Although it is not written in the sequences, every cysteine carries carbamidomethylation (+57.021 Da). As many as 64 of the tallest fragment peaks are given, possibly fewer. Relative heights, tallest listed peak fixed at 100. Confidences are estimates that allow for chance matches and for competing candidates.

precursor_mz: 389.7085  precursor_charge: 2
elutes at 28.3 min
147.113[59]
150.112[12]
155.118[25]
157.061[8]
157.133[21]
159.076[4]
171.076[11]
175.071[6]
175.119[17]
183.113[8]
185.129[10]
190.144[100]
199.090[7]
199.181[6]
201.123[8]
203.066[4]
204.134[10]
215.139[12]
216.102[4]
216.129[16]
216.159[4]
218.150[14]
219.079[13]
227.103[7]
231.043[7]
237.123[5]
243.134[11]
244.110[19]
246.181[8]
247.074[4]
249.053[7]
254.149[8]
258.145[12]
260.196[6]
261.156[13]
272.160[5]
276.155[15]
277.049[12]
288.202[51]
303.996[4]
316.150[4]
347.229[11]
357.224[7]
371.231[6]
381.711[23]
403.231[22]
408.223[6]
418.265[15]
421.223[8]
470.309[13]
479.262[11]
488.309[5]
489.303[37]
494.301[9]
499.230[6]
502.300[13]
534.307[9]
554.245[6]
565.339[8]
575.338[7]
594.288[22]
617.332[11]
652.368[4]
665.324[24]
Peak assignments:
y1+ +K: 147.113
y2+ +N: 261.156
y3+ +F: 408.223
y4+ +A: 479.262
y5+ +D: 594.288
y6+ +A: 665.324
b2+ +LA: 185.129
a2+: 157.133
a3+: 272.160
ID: LADAFNK
P(correct): 99%
Formula: C35H55N9O11
Calculated mass: 777.4021 Da
Error: +0.4 ppm
Intensity explained: 20%
Cleavages seen: 6 of 6
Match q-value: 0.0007

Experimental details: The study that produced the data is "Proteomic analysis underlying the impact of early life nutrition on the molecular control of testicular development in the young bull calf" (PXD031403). Sample from Bos taurus. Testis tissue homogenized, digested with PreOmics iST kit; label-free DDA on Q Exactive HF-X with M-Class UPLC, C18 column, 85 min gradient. Conditions of this sample: material: testes parenchyma. Cleavage enzyme: trypsin. The peptide ions were fragmented by HCD.